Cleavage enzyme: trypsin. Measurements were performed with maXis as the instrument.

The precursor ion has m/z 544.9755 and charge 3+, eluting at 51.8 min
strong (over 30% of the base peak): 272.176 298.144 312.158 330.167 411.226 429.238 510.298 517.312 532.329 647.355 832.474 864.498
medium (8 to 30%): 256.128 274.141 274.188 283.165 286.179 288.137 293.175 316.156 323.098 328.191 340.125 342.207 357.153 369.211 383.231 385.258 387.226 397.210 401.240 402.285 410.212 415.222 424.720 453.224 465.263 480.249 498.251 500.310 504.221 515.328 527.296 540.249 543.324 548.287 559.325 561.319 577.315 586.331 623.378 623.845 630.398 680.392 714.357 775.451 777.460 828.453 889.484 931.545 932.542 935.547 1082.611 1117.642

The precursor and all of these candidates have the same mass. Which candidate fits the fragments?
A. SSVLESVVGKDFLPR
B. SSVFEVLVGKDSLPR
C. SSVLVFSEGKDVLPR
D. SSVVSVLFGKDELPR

The answer is SSVLESVVGKDFLPR, option A. b and y ions with a match: 13 for A, 4 for B, 6 for C and 4 for D.

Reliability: 0.99
Fragment annotation: b3-H2O at 256.128, y2 at 272.176, b3 at 274.141, internal SVV at 286.179, internal LES-H2O at 312.158, internal LES at 330.167, internal VLE at 342.207, y3 at 385.258, b4 at 387.226, internal ESVV at 415.222, internal SVLE at 429.238, y4 at 532.329, y10++ at 559.325, y11++ at 623.845, y5 at 647.355, y12++ at 680.392, y6 at 775.451, y7 at 832.474, y8 at 931.545, y10 at 1117.642